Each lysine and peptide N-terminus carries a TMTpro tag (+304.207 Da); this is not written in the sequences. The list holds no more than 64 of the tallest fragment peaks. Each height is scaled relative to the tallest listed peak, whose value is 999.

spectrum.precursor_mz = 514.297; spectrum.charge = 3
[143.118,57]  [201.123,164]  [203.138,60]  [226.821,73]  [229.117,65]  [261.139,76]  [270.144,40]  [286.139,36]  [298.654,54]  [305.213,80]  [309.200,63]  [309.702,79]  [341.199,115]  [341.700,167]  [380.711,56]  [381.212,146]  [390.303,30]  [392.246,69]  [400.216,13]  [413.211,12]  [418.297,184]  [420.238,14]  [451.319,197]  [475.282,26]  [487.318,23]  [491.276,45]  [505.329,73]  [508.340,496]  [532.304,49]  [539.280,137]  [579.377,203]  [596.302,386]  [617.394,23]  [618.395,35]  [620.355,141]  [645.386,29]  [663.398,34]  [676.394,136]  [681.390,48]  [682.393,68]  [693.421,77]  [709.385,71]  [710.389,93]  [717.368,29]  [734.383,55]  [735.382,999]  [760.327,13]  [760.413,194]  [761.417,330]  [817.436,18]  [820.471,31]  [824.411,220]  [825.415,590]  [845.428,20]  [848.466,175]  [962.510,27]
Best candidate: LSDDLNAGK
Estimated confidence: 0.99
Modified residues: only the fixed ones
Formula: C54[13C]14H115N13[15N]4O22
Calculated monoisotopic mass: 1539.8754 Da
Bond coverage: 8 of 8
From protein: Fumarylacetoacetate hydrolase family protein (Bd0294, Q6MR07)
Taxon: Bdellovibrio bacteriovorus
Neutral mass: 1539.869 Da
Annotated peaks:
ion	m/z
internal-DL-CO	201.123
internal-DL	229.117
cleaved tag	305.213
a(1)	390.303
b(1)	418.297
y(1)	451.319
b(2)-H2O	487.318
b(2)	505.329
y(2)	508.340
y(3)	579.377
b(3)	620.355
y(4)-NH3	676.394
y(4)	693.421
b(4)-H2O	717.368
b(4)	735.382
a(5)	820.471
b(5)	848.466
b(6)	962.510

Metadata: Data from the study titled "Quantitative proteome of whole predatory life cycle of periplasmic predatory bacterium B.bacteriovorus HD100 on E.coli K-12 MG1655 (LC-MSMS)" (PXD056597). The sample analysed here came from Bdellovibrio bacteriovorus HD100. The sample: strain: HD100 and K-12 MG1655; material: cell pellet; genotype: wild type; medium: Ca/HEPES buffer. Enzyme: trypsin. These spectra were measured on Orbitrap Fusion Lumos.